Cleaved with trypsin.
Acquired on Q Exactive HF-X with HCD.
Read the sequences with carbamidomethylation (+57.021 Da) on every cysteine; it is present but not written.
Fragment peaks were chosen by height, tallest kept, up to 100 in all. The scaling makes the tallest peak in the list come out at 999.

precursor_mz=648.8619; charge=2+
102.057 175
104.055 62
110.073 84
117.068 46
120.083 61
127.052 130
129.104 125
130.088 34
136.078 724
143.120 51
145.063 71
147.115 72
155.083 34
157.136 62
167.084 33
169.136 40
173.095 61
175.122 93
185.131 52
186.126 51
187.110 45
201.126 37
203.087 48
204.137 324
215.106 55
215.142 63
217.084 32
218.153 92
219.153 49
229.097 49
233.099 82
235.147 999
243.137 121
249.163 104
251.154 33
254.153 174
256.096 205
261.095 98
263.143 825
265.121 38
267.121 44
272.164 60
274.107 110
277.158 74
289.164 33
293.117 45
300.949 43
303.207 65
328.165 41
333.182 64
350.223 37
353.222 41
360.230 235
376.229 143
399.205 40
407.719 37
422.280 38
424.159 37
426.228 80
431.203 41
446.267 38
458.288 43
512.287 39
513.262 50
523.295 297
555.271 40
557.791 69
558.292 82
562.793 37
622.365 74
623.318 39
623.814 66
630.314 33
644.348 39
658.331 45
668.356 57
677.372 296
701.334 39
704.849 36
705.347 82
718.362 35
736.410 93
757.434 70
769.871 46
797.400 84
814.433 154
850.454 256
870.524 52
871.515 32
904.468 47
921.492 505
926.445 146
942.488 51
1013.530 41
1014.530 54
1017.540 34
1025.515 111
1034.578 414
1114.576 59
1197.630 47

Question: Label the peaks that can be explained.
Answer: 129.104 (y1-H2O) | 130.088 (y1-NH3) | 136.078 (Imm-Y) | 147.115 (y1) | 157.136 (internal LA-CO) | 185.131 (internal LA) | 186.126 (y2-H2O) | 187.110 (y2-NH3) | 204.137 (y2) | 229.097 (internal NN) | 235.147 (a2) | 249.163 (internal YL-CO) | 263.143 (b2) | 277.158 (internal YL) | 303.207 (y3) | 328.165 (internal NNV) | 360.230 (y4) | 376.229 (b3) | 399.205 (internal ANNV) | 523.295 (y5) | 622.365 (y6) | 658.331 (b6-NH3) | 736.410 (y7) | 850.454 (y8) | 904.468 (y9-NH3) | 921.492 (y9) | 1034.578 (y10)

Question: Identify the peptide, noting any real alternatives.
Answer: VYLANNVYGVGK
ID confidence: 0.99
Probable second peptide in the scan: ATVVEELEHGGR [z=2] - 173.095 (b2) | 175.122 (y1) | 272.164 (b3) | 289.164 (y3) | 426.228 (y4) | 555.271 (y5) | 668.356 (y6) | 797.400 (y7) | 926.445 (y8) | 1025.515 (y9)